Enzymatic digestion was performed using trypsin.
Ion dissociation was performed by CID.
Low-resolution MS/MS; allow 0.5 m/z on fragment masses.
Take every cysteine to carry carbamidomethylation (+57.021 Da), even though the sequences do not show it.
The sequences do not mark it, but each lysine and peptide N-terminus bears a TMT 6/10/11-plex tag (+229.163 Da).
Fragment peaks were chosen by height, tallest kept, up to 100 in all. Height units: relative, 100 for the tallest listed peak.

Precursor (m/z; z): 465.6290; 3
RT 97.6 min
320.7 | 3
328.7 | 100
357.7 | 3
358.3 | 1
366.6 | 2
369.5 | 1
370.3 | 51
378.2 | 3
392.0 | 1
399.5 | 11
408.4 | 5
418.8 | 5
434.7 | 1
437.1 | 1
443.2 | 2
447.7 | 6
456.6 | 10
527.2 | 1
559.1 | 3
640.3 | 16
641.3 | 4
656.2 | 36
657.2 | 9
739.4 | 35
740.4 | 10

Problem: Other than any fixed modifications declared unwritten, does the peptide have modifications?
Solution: None.

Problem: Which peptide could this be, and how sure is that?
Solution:
1. ILALVPPWTR	very high, 99%

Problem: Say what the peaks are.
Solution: 328.7: y5 2+, 370.3: b5 2+, 656.2: y5, 739.4: b5, 640.3: b4, 740.4: b5 isotope, 657.2: y5 isotope, 418.8: b6 2+, 641.3: b4 isotope, 378.2: y6 2+, 559.1: y4, 527.2: b3